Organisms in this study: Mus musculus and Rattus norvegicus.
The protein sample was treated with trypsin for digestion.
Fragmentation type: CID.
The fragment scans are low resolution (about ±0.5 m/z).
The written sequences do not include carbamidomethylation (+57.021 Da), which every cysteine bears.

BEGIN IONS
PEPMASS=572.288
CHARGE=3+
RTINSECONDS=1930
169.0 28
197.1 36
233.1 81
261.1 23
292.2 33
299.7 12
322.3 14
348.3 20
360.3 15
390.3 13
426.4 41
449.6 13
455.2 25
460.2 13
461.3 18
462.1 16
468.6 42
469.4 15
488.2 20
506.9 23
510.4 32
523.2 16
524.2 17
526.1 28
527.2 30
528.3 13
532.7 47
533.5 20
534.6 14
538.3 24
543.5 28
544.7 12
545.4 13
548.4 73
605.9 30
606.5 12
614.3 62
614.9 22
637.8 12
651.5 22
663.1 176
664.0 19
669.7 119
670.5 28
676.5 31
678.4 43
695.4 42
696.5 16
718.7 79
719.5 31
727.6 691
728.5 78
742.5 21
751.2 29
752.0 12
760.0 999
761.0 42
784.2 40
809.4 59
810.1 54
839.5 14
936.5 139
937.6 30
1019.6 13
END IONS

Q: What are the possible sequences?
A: PVYQYKPYQSSQAR
Confidence: 0.99

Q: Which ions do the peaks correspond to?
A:
- 760.0: y12++
- 936.5: y8
- 669.7: y11-H2O++
- 548.4: y5
- 614.3: y10++
- 809.4: y13++
- 678.4: y11++
- 197.1: b2
- 676.5: y6
- 937.6: y8 isotope
- 651.5: b5

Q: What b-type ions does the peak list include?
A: b2 and b5.